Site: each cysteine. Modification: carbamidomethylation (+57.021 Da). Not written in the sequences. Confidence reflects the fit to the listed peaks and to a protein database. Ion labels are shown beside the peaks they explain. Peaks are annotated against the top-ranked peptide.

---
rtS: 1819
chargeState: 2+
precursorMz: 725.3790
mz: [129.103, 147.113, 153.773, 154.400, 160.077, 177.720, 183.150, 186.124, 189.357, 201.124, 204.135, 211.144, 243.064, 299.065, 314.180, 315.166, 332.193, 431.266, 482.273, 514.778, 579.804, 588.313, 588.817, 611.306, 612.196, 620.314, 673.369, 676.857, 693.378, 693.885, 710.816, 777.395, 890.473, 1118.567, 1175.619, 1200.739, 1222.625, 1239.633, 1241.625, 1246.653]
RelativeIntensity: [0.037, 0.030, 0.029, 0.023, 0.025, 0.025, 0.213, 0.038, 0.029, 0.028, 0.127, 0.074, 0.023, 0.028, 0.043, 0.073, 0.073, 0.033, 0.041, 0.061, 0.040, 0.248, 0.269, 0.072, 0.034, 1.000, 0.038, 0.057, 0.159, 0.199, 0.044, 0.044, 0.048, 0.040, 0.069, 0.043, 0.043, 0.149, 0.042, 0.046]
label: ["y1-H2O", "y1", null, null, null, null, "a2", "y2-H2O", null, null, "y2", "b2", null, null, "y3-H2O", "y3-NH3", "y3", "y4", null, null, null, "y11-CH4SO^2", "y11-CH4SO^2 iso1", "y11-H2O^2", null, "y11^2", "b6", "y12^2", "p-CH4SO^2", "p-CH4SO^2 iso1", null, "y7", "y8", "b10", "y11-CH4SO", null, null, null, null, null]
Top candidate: PLPDHLQM(ox)AVQGK, probability 0.99
Modifications: oxidation on M8
Chemical formula: C63H104N18O19S
Explained intensity: 80%
Backbone bonds with an ion: 8 of 12
Residues the ladder does not order: P3-H5, Q7-A9

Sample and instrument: The biological material was derived from Homo sapiens. The method of fragmentation was HCD.